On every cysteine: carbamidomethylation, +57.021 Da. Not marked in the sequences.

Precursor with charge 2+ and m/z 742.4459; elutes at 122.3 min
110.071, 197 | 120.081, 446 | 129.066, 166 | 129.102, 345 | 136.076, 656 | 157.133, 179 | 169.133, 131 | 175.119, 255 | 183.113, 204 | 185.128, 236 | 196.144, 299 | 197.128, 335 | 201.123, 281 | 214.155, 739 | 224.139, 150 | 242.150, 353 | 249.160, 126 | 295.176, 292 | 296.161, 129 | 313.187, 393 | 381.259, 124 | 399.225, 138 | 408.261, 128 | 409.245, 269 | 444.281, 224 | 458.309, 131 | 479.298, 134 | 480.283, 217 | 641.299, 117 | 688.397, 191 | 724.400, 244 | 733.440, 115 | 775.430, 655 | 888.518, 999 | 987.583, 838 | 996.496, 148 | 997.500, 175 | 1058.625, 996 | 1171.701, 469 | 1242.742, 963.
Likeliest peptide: QIALAVLSTELAVR 99%
Modifications: none; Calculated monoisotopic mass: 1482.8770 Da; Share of listed intensity explained: 71%; Backbone bonds with an ion: 9 of 13; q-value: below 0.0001; Protein match: Multifunctional protein CAD (Cad, B2RQC6); Position in protein: 875-888; Taxon: Mus musculus; Order not shown by the fragments: Q1-I2, T9-E10, L11-V13
Fragment ions: y8 888.518; y10 1058.625; y12 1242.742; y9 987.583; a2 214.155; y7 775.430; y11 1171.701; b3 313.187; b2 242.150; b3-18 295.176; int. LS 201.123; b4-17 409.245; y1 175.119; int. IA 185.128; b5-17 480.283; int. LS-18 183.113; y6 688.397; int. IA-28 157.133; b2-18 224.139; b5-18 479.298; y4 458.309; b3-17 296.161; b4-18 408.261; prec-18^2+ 733.440

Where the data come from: Taxonomy: Mus musculus. Proteolysis was carried out with trypsin. How were the spectra acquired? On Orbitrap Exploris 480, using HCD.